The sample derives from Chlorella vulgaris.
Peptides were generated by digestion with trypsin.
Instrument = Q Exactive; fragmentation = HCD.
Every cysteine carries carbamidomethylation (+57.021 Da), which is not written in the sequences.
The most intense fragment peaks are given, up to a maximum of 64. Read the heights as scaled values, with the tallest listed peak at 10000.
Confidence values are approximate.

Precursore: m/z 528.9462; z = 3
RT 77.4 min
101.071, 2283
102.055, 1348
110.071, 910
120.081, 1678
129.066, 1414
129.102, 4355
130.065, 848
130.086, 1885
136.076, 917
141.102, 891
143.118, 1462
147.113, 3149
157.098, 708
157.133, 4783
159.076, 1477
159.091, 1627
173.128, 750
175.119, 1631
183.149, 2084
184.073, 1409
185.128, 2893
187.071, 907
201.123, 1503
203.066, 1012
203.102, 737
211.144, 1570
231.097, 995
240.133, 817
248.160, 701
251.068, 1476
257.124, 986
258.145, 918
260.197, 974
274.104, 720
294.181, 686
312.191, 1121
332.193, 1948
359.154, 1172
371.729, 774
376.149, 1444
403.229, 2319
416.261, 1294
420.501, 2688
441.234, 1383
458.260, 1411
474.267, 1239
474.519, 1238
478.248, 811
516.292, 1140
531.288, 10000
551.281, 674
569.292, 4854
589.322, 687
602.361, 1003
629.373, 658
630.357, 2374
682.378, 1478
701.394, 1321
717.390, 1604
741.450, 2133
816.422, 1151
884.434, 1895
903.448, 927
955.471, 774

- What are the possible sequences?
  {"PITEQISDAVGAAGQK": "firm"}

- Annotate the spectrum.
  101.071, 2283 [imm. Q]
102.055, 1348 [imm. E]
110.071, 910 [unknown]
120.081, 1678 [unknown]
129.066, 1414 [int GA]
129.102, 4355 [y1-H2O]
130.065, 848 [unknown]
130.086, 1885 [y1-NH3]
136.076, 917 [unknown]
141.102, 891 [unknown]
143.118, 1462 [unknown]
147.113, 3149 [y1]
157.098, 708 [int VG]
157.133, 4783 [unknown]
159.076, 1477 [int DA-CO]
159.091, 1627 [unknown]
173.128, 750 [int IS-CO]
175.119, 1631 [unknown]
183.149, 2084 [a2]
184.073, 1409 [unknown]
185.128, 2893 [unknown]
187.071, 907 [int DA]
201.123, 1503 [int IS]
203.066, 1012 [int SD]
203.102, 737 [int TE-CO]
211.144, 1570 [b2]
231.097, 995 [int TE]
240.133, 817 [unknown]
248.160, 701 [unknown]
251.068, 1476 [unknown]
257.124, 986 [int AGQ]
258.145, 918 [y2-NH3]
260.197, 974 [unknown]
274.104, 720 [int SDA]
294.181, 686 [b3-H2O]
312.191, 1121 [b3]
332.193, 1948 [y3]
359.154, 1172 [int TEQ]
371.729, 774 [unknown]
376.149, 1444 [unknown]
403.229, 2319 [y4]
416.261, 1294 [unknown]
420.501, 2688 [unknown]
441.234, 1383 [b4]
458.260, 1411 [unknown]
474.267, 1239 [y5]
474.519, 1238 [unknown]
478.248, 811 [unknown]
516.292, 1140 [unknown]
531.288, 10000 [y6]
551.281, 674 [b5-H2O]
569.292, 4854 [b5]
589.322, 687 [unknown]
602.361, 1003 [unknown]
629.373, 658 [unknown]
630.357, 2374 [y7]
682.378, 1478 [b6]
701.394, 1321 [y8]
717.390, 1604 [unknown]
741.450, 2133 [unknown]
816.422, 1151 [y9]
884.434, 1895 [b8]
903.448, 927 [y10]
955.471, 774 [b9]